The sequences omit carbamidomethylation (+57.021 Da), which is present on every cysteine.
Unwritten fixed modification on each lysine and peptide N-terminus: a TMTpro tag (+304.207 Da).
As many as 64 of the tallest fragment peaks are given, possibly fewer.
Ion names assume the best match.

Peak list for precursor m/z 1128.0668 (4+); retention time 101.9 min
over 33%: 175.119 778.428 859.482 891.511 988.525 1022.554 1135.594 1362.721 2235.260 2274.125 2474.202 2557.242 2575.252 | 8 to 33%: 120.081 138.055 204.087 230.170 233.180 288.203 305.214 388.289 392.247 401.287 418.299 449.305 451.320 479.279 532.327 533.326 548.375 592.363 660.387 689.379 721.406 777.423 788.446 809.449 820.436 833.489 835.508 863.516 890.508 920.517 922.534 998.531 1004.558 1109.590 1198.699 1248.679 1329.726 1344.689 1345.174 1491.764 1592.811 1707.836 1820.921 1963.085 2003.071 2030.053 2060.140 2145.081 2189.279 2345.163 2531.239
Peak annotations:
y1	175.12
y2	288.20
y3	401.29
y4	532.33
y5	660.39
y6	788.45
y7	859.48
y8	988.53
y9	1135.59
y10	1248.68
y11	1362.72
y12	1491.76
y13	1592.81
y14	1707.84
y15	1820.92
b1	392.25
b2	479.28
b3	592.36
b4	721.41
b5	778.43
b6	891.51
b7	1022.55
b8	1109.59
b20(2+)	1345.17
a6	863.52
imm F	120.08
cleaved tag	305.21
First choice: SSLEGLMSGSEESKDEAETILDTENLFEAQQMLLR, near certain, 99%
Modified residues: only the fixed ones
Chemical formula: C179[13C]14H316N44[15N]4O70S2
Bonds covered: 23 of 34
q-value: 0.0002
Neutral mass: 4508.238 Da
Order taken from the database: G9-I20

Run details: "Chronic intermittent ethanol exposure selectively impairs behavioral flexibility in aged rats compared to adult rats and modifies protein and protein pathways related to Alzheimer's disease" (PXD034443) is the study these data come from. Sample species: Rattus norvegicus. Experimental condition: material: hippocampus; time: aged (70 weeks old at start); tmt mix: ethanol gavage and water gavage rats; fraction: 20. Proteins were cut into peptides with trypsin. Tandem mass spectra were obtained on Q Exactive HF.